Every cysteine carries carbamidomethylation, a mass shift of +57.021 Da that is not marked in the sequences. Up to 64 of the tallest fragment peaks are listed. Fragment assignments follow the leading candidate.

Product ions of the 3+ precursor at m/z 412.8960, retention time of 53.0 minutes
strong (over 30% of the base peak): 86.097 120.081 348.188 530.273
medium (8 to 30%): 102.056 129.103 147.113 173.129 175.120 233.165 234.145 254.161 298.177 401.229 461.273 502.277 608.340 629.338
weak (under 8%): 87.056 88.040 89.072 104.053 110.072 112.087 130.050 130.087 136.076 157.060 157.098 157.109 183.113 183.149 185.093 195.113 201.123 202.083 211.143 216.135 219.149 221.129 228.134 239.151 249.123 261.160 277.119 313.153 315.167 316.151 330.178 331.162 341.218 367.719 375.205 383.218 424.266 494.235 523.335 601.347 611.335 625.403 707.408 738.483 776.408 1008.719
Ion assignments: y(1)+ = 147.113, y(2)+ = 234.145, y(3)+ = 348.188, y(4)+ = 461.273, y(5)+ = 608.340, y(6)+ = 707.408, b(2)+ = 254.161, b(3)+ = 401.229, b(4)+ = 530.273, b(5)+ = 629.338, b(6)+ = 776.408, b(8)++ = 502.277, y(1)-H2O+ = 129.103, y(1)-NH3+ = 130.087, y(2)-H2O+ = 216.135, y(3)-H2O+ = 330.178, y(3)-NH3+ = 331.162, b(3)-H2O+ = 383.218, b(5)-H2O+ = 611.335, a(5)+ = 601.347, internal NS = 202.083, internal IN = 228.134, internal FI-CO = 233.165, internal FE-CO = 249.123, internal FI = 261.160, internal FE = 277.119, internal INS = 315.167, internal FIN = 375.205, Imm-L/I = 86.097, Imm-N = 87.056, Imm-E = 102.056, Imm-R-NH3 = 112.087, Imm-F = 120.081
Sequence: RPFEVFINSK
Match confidence: near certain, 99%
Molecular formula: C58H89N15O15 | Matched intensity: 79% | Bonds covered: 8 of 9 | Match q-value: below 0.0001 | Species: Paracoccus denitrificans | Order not fixed by the main ion series: R1-P2

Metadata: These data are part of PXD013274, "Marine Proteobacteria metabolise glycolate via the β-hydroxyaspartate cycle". Source organism: Paracoccus denitrificans PD1222. The sample: strain: PD1222; material: cells; time: mid-exponential phase; extract: SDS lysate, tryptic peptides (SP3). Protein cleavage by trypsin. Instrument of acquisition: Q Exactive.